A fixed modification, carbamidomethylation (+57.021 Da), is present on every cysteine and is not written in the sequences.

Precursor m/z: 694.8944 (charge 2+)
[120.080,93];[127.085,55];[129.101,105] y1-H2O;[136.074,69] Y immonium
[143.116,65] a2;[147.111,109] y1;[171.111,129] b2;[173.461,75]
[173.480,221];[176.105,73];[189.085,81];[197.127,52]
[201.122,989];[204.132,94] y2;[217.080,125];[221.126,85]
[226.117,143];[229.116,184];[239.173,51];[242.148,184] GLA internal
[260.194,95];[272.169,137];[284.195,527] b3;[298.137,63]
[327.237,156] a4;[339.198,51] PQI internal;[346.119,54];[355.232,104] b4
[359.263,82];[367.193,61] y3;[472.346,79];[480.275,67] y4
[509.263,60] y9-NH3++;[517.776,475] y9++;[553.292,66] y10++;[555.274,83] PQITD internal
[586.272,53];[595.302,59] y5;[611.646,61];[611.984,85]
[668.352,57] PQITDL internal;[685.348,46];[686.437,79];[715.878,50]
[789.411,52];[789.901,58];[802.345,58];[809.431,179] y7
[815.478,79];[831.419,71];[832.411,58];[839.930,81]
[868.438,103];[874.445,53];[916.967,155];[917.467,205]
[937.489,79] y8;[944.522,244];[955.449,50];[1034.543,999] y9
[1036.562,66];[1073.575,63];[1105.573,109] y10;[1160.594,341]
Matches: {"LGLAPQITDLYGK": "99%"}
Modified residues: none | Theoretical neutral mass: 1387.7711 Da | Intensity explained: 44% | Backbone bonds with an ion: 10 of 12 | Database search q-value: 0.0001

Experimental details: The origin of the sample is Labeo rohita. SDS lysis, FASP trypsin digestion, C18 tip cleanup; 1 ug peptides on Easy-nLC 1200 with Orbitrap Fusion, 120 min gradient, DDA, label-free quantification. Conditions of this sample: material: intestine tissue; treatment: vehicle (PBS injection); time: 48 hours post infection. For digestion, trypsin was used. Measured on Orbitrap Fusion (HCD).